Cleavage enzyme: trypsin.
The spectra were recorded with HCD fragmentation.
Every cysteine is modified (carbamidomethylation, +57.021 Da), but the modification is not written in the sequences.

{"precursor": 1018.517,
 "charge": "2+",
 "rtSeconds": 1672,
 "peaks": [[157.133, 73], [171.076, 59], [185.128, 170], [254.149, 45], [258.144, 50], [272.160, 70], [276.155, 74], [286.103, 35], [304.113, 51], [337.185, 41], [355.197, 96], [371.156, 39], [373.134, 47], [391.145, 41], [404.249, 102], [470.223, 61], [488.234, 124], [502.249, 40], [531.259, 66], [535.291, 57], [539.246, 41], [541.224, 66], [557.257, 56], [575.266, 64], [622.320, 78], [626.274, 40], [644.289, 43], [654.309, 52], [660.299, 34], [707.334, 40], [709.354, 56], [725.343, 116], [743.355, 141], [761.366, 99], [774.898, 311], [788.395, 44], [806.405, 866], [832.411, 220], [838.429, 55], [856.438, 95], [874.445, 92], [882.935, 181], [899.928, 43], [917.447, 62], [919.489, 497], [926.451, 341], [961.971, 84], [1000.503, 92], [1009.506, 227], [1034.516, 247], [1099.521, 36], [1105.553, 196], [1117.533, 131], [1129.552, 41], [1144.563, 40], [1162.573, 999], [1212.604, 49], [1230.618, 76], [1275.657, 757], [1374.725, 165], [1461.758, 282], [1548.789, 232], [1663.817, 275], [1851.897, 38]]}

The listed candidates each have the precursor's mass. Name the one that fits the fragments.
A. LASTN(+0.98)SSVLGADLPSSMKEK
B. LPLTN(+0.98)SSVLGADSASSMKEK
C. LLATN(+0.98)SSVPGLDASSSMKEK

It's A: LASTN(+0.98)SSVLGADLPSSMKEK. Matched b and y ions stand at 29 for A, 6 for B and 6 for C.

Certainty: 99%
Ion assignments: 157.133 a(2), 185.128 b(2), 254.149 b(3)-18, 258.144 y(2)-18, 272.160 b(3), 276.155 y(2), 286.103 internal-STN(+0.98)-18, 304.113 internal-STN(+0.98), 355.197 b(4)-18, 391.145 internal-STN(+0.98)S, 404.249 y(3), 470.223 b(5)-18, 488.234 b(5), 531.259 internal-PSSMK, 535.291 y(4), 557.257 b(6)-18, 575.266 b(6), 622.320 y(5), 644.289 b(7)-18, 660.299 internal-PSSMKE, 709.354 y(6), 743.355 b(8)-18, 761.366 b(8), 774.898 y(15)(2+), 788.395 y(7)-18, 806.405 y(7), 832.411 y(16)(2+), 856.438 b(9)-18, 874.445 b(9), 882.935 y(17)(2+), 917.447 y(18)-18(2+), 919.489 y(8), 926.451 y(18)(2+), 961.971 y(19)(2+), 1009.506 prec-18(2+), 1034.516 y(9), 1099.521 b(12)-18, 1105.553 y(10), 1117.533 b(12), 1144.563 y(11)-18, 1162.573 y(11), 1212.604 b(13)-18, 1230.618 b(13), 1275.657 y(12), 1374.725 y(13), 1461.758 y(14), 1548.789 y(15), 1663.817 y(16), 1851.897 y(18)